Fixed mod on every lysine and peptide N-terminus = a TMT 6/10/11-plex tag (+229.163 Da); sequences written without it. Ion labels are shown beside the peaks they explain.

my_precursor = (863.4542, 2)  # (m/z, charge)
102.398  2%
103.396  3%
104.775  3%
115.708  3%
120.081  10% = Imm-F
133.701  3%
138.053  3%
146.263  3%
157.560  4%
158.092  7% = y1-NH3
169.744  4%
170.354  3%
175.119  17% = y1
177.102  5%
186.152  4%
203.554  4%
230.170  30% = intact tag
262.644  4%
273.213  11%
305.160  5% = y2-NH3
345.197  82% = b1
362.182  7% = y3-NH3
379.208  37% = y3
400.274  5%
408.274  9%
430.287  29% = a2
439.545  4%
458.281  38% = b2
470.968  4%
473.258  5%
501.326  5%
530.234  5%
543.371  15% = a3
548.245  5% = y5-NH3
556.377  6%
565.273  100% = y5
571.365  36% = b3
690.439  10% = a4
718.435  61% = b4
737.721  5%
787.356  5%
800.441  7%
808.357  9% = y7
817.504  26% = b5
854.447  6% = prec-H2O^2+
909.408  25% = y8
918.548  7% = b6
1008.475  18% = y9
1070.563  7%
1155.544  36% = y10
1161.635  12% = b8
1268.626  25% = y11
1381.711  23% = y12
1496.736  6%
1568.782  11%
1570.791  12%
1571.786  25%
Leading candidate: DILFVTQDGEGFR
How sure: very high
PTMs: only the fixed ones | Cleavages seen: 9 of 12 | Order not shown by the fragments: Q7-D8, G9-E10, G11-F12

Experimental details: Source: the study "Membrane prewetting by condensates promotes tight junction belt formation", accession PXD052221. Organism: Canis lupus familiaris. Sample conditions: strain: MDCK-II. The protease used was trypsin. Spectra were acquired on Orbitrap Fusion Lumos.